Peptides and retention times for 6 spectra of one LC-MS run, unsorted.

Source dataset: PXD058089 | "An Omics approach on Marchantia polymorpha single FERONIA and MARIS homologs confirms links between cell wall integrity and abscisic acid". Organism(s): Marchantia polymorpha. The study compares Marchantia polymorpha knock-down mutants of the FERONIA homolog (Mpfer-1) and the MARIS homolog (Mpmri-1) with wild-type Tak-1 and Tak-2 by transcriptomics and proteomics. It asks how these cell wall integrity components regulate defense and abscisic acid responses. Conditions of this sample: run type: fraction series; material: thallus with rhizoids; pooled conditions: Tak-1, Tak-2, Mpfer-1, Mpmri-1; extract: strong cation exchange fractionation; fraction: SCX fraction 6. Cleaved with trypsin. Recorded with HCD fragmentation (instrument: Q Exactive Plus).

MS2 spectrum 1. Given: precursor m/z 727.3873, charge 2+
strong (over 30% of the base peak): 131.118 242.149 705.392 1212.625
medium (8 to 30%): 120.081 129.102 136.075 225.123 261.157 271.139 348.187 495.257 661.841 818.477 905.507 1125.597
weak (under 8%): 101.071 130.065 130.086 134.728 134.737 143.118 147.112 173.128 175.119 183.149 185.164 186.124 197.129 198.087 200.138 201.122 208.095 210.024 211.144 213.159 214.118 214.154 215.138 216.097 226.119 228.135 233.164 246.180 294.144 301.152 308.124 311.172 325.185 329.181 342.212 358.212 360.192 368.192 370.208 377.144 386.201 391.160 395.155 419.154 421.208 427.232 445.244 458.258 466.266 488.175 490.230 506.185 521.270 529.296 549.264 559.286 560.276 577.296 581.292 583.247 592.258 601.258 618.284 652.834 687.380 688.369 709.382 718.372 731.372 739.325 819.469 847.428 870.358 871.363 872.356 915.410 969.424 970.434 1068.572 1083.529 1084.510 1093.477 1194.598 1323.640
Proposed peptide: LQSGYSIPLFSNK
Assignment confidence: high
What each peak is:
101.071	Q immonium
120.081	F immonium
129.102	y1-H2O
130.086	y1-NH3
136.075	Y immonium
147.112	y1
173.128	internal SI-CO
183.149	internal IP-CO
198.087	internal QS-H2O
201.122	internal SI
211.144	internal IP
214.154	a2
216.097	internal QS
225.123	b2-NH3
242.149	b2
261.157	y2
308.124	internal SGY
311.172	b3-H2O
329.181	b3
348.187	y3
358.212	internal PLF
368.192	b4-H2O
386.201	b4
395.155	internal SGYS
421.208	internal GYSI
445.244	internal PLFS
495.257	y4
521.270	a5
549.264	b5
559.286	internal PLFSN
618.284	b6-H2O
661.841	y12-H2O++
687.380	y6-H2O
688.369	y6-NH3
705.392	y6
731.372	b7-H2O
818.477	y7
905.507	y8
1068.572	y9
1125.597	y10
1212.625	y11
Eluted at 81.6 min

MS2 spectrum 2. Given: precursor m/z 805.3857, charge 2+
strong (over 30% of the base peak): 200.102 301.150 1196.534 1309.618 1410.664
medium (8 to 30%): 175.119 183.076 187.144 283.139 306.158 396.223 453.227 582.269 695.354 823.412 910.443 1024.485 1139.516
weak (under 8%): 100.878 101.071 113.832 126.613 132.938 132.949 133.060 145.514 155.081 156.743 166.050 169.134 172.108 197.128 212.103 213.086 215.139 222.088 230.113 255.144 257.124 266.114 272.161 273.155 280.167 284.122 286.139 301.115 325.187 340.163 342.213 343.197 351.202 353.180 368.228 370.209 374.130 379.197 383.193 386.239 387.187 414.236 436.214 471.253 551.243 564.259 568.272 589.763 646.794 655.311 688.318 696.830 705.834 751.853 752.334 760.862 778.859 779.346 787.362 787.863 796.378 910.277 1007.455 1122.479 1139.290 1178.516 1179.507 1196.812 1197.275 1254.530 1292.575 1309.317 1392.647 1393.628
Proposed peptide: AQTLGDNSQLEFMR
Assignment confidence: high
What each peak is:
101.071	Q immonium
172.108	a2
175.119	y1
183.076	b2-NH3
187.144	internal TL-CO
197.128	internal TL-H2O
200.102	b2
212.103	internal QT-H2O
215.139	internal TL
230.113	internal QT
272.161	internal TLG
273.155	a3
283.139	b3-H2O
284.122	b3-NH3
286.139	internal LGD
301.150	b3
306.158	y2
325.187	internal QTL-H2O
343.197	internal QTL
374.130	internal GDNS
386.239	a4
387.187	internal TLGD
396.223	b4-H2O
414.236	b4
453.227	y3
471.253	b5
564.259	y4-H2O
568.272	b6-H2O
582.269	y4
589.763	y10-H2O++
646.794	y11-NH3++
655.311	y11++
695.354	y5
696.830	y12-H2O++
705.834	y12++
760.862	y13-H2O++
787.362	b8
796.378	precursor-H2O++
823.412	y6
910.443	y7
1007.455	y8-NH3
1024.485	y8
1122.479	y9-NH3
1139.516	y9
1178.516	y10-H2O
1179.507	y10-NH3
1196.534	y10
1309.618	y11
1392.647	y12-H2O
1393.628	y12-NH3
1410.664	y12
Eluted at 74.2 min

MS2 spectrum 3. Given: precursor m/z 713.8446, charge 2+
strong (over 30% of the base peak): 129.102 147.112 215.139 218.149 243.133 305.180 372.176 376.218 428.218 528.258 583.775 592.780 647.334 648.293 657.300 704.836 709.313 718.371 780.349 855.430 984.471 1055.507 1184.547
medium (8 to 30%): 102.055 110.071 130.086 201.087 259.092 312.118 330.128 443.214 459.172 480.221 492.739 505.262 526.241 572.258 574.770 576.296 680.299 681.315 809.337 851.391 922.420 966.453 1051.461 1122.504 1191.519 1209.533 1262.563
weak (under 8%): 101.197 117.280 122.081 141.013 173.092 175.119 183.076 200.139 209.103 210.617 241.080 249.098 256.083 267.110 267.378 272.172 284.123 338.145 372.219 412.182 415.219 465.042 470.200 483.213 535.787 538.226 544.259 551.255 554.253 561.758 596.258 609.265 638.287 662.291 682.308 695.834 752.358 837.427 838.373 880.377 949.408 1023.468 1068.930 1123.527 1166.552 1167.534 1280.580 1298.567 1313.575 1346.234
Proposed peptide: IEEAEHAAAEASAK
Assignment confidence: high
What each peak is:
102.055	E immonium
110.071	H immonium
129.102	y1-H2O
130.086	y1-NH3
147.112	y1
173.092	internal EA-CO
183.076	internal EA-H2O
200.139	y2-H2O
201.087	internal EA
209.103	internal HA
215.139	a2
218.149	y2
241.080	internal EE-H2O
243.133	b2
249.098	internal EH-H2O
259.092	internal EE
267.110	internal EH
305.180	y3
312.118	internal EEA-H2O
330.128	internal EEA
338.145	internal AEH
372.176	b3
376.218	y4
415.219	a4
428.218	y9++
443.214	b4
459.172	internal EEAE
492.739	y10++
505.262	y5
526.241	b10++
528.258	y11++
544.259	a5
561.758	b11++
572.258	b5
576.296	y6
583.775	y12-H2O++
592.780	y12++
647.334	y7
648.293	y13-H2O++
657.300	y13++
681.315	a6
704.836	precursor-H2O++
709.313	b6
718.371	y8
752.358	a7
780.349	b7
837.427	y9-H2O
851.391	b8
855.430	y9
922.420	b9
966.453	y10-H2O
984.471	y10
1023.468	a10
1051.461	b10
1055.507	y11
1122.504	b11
1166.552	y12-H2O
1167.534	y12-NH3
1184.547	y12
1191.519	b12-H2O
1209.533	b12
1262.563	b13-H2O
1280.580	b13
Eluted at 26.1 min

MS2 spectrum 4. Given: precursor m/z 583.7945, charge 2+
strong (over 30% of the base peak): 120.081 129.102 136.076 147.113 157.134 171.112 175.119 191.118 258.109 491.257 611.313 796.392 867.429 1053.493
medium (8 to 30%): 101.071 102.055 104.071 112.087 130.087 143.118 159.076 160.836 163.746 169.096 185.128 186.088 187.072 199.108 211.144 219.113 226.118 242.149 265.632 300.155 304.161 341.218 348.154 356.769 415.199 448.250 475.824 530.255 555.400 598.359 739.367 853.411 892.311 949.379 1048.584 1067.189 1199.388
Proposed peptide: LGEAGQYSSVR
Assignment confidence: high
What each peak is:
101.071	Q immonium
102.055	E immonium
112.087	R-NH3 immonium
136.076	Y immonium
143.118	a2
171.112	b2
175.119	y1
258.109	internal GEA
300.155	b3
448.250	y4
611.313	y5
739.367	y6
796.392	y7
867.429	y8
1053.493	y10
Eluted at 34.9 min

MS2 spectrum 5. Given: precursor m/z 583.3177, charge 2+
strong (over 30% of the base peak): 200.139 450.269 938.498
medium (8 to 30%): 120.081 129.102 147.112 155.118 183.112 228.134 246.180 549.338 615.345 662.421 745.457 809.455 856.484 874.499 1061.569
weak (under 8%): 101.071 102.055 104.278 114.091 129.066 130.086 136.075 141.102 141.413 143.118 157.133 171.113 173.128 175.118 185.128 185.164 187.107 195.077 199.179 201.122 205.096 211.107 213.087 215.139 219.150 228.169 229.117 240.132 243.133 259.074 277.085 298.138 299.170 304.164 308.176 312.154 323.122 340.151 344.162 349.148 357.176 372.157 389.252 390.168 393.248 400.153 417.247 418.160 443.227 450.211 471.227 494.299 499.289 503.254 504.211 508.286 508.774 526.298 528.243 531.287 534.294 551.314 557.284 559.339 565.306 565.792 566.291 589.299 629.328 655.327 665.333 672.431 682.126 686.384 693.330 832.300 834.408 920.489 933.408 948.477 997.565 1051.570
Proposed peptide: NLEM[Oxidation]LVGFVK
Assignment confidence: high
What each peak is:
102.055	E immonium
120.081	F immonium
129.102	y1-H2O
130.086	y1-NH3
147.112	y1
200.139	a2
205.096	internal GF
211.107	b2-NH3
215.139	internal LE-CO
228.134	b2
228.169	y2-H2O
243.133	internal LE
246.180	y2
259.074	internal EM[Oxidation]-H2O
277.085	internal EM[Oxidation]
304.164	internal VGF
340.151	b3-NH3
357.176	b3
372.157	internal LEM[Oxidation]-H2O
390.168	internal LEM[Oxidation]
393.248	y3
417.247	internal LVGF
450.269	y4
494.299	y9-CH4SO++
503.254	internal LEM[Oxidation]L
504.211	b4
526.298	y9++
549.338	y5
551.314	precursor-CH4SO++
662.421	y6
745.457	y7-CH4SO
809.455	y7
874.499	y8-CH4SO
920.489	y8-H2O
938.498	y8
Eluted at 83.9 min

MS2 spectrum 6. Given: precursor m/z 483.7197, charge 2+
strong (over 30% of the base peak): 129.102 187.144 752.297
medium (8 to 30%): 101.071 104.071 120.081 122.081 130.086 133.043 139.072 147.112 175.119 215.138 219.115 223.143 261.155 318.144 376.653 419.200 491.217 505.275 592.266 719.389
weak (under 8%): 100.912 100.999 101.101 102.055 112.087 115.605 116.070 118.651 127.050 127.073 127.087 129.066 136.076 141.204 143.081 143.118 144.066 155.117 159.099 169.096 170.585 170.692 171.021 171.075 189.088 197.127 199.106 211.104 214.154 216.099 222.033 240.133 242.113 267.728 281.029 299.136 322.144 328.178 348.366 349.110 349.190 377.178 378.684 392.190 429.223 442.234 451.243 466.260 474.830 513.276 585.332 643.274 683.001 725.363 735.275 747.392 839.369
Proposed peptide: TLC[Carbamidomethyl]TNSDR
Assignment confidence: high
What each peak is:
112.087	R-NH3 immonium
133.043	C(cam) immonium
175.119	y1
187.144	a2
197.127	b2-H2O
215.138	b2
376.653	y6++
377.178	y3
491.217	y4
592.266	y5
735.275	y6-NH3
752.297	y6
Eluted at 8.5 min